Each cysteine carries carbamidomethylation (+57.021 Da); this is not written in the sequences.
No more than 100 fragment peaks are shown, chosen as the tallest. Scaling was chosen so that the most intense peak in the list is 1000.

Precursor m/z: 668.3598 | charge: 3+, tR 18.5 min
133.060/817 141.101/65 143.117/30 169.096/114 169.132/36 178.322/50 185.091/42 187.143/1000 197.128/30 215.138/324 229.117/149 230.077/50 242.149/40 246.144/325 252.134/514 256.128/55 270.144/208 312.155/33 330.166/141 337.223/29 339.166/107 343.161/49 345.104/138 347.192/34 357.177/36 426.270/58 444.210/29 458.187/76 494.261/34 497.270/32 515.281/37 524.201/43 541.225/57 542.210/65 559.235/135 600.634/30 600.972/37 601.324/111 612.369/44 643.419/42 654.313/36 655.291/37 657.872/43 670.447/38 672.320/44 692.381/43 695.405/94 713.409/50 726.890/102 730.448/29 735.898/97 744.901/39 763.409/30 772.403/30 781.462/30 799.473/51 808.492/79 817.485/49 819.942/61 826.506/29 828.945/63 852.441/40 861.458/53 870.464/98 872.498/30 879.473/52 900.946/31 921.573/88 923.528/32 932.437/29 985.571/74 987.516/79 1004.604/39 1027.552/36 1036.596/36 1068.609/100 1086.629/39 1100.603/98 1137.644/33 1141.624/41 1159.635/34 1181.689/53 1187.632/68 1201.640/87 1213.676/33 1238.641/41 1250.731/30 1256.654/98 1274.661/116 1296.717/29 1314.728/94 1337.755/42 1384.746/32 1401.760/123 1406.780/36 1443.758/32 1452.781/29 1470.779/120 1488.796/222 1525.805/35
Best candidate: TLDNDIM[Oxidation]LIKLSSPVTLN
Probability correct: 98%
Modifications: oxidation on M7
Molecular formula: C87H151N21O30S
Calculated mass: 2002.0656 Da
Neutral mass: 2002.058 Da
Termini: one end was not made by the enzyme
Interpreted peaks:
  133.060 y1
  185.091 int. SP
  187.143 a2
  197.128 b2-H2O
  215.138 b2
  229.117 y2-NH3
  230.077 int. DN
  246.144 y2
  312.155 b3-H2O
  330.166 b3
  343.161 int. LDN
  345.104 int. DND
  347.192 y3
  444.210 b4
  458.187 int. LDND
  541.225 b5-H2O
  542.210 b5-NH3
  559.235 b5
  654.313 b6-H2O
  655.291 b6-NH3
  657.872 y12-NH3++
  672.320 b6
  819.942 b15-H2O++
  828.945 b15++
  870.464 b16-H2O++
  879.473 b16++
  932.437 b8
  1314.728 y12-NH3

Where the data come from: The proteins underwent trypsin digestion. What were the spectra measured on? Orbitrap Fusion Lumos.